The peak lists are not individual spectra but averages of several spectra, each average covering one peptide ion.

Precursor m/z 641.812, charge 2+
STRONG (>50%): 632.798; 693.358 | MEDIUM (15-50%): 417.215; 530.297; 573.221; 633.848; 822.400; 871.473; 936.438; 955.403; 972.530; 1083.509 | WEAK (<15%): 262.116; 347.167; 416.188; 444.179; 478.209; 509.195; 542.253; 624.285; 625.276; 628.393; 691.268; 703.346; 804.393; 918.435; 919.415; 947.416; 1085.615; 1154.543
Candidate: QAFNEYLNQR, probability 99%
Molecular formula: C56H83N17O18 | Calculated mass: 1281.6102 Da | Intensity explained: 70% | Backbone bonds with an ion: 7 of 9
Peaks accounted for:
417.215  y3
530.297  y4
693.358  y5
822.400  y6
936.438  y7
1083.509  y8
542.253  y8²⁺
1154.543  y9
347.167  b3
804.393  y6-H2O
918.435  y7-H2O
919.415  y7-NH3
444.179  b4-NH3
573.221  b5-NH3
632.798  p-H2O²⁺
262.116  int. FN

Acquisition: Species sampled: Zea mays. The spectra were recorded with CID fragmentation.